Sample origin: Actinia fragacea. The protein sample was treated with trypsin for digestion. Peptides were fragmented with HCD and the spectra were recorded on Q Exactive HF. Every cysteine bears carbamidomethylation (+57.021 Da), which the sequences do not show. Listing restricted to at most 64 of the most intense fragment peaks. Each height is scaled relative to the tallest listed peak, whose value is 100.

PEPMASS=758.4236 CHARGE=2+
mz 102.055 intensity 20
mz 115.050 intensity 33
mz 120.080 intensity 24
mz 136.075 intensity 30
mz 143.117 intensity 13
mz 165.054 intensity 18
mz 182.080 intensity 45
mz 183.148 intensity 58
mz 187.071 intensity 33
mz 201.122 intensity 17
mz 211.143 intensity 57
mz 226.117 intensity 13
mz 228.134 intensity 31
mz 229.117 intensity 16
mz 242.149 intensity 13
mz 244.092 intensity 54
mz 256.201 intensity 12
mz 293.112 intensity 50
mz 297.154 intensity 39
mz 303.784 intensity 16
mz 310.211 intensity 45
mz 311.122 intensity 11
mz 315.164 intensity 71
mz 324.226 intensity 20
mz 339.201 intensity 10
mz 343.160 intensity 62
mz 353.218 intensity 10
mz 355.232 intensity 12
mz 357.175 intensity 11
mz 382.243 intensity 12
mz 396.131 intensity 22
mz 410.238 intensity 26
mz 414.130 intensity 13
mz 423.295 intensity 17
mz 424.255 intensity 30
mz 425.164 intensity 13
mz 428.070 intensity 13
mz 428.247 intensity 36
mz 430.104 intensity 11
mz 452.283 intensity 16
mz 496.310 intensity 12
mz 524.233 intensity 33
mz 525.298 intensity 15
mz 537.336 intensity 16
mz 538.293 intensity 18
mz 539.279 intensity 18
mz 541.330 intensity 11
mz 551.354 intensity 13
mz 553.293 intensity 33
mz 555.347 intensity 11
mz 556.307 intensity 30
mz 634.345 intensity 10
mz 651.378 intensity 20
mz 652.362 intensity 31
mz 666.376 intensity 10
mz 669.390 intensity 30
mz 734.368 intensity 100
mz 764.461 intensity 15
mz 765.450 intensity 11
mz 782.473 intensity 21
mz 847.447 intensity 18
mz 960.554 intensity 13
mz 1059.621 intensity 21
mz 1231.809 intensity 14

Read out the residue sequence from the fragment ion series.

The precursor sits at m/z 758.4236 with charge 2+, so the neutral mass is 1514.833 Da.

Series: y; read from: C-terminus; start: water plus a proton (19.018):
y1 182.080: +163.062 = Y
y2 311.122: +129.042 = E
y? 425.164: +114.042 = possibly N, or G + G
y? 524.233: +99.069 = V
y? 734.368: +210.135 = a gap that could be L/I + P
y? 847.447: +113.079 = L/I
Mass difference, last y ion to MH+: 668.39 = an unassigned stretch

b ions: N-terminus first, starting mass one proton (1.007):
b2 228.134: +227.127 = a gap that could be A + R, or L/I + N, or Q + V
b3 315.164: +87.030 = S
b4 428.247: +113.083 = L/I
b5 541.330: +113.083 = L/I
b? 669.390: +128.060 = a gap that could be Q, or A + G
b? 782.473: +113.083 = L/I

Combined: <gap 227.127>SLL<gap 128.060>L<gap 210.135>V<gap 114.042>EY. These steps give only the mass of each gap. Mass does not tell L from I, so L stands for either.

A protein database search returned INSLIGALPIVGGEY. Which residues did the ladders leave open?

227.127: IN, 227.127 by calculation
128.060: GA, 128.059 by calculation
210.135: PI, 210.137 by calculation
114.042: GG, 114.043 by calculation
Calculated mass 1514.834 Da; observed 1514.833 Da.

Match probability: 99%
Fragment matches: 734.368 = y7, 315.164 = b3, 343.160 = VGGE internal, 183.148 = LP-CO internal, 211.143 = LP internal, 244.092 = GGE internal, 293.112 = y2-H2O, 182.080 = y1, 310.211 = PIV internal, 297.154 = b3-H2O, 428.247 = b4, 553.293 = PIVGGE internal, 524.233 = y5, 187.071 = GE internal, 115.050 = GG internal, 652.362 = b7-NH3, 228.134 = b2, 424.255 = PIVGG internal, 136.075 = imm(Y), 669.390 = b7, 410.238 = b4-H2O, 782.473 = b8, 102.055 = imm(E), 324.226 = LPI internal, 651.378 = b7-H2O, 847.447 = y8, 201.122 = SL internal, 423.295 = LPIV internal, 764.461 = b8-H2O, 242.149 = IGA internal, 425.164 = y4, 355.232 = LIGA internal, 311.122 = y2, 541.330 = b5, 765.450 = b8-NH3, 339.201 = GALP internal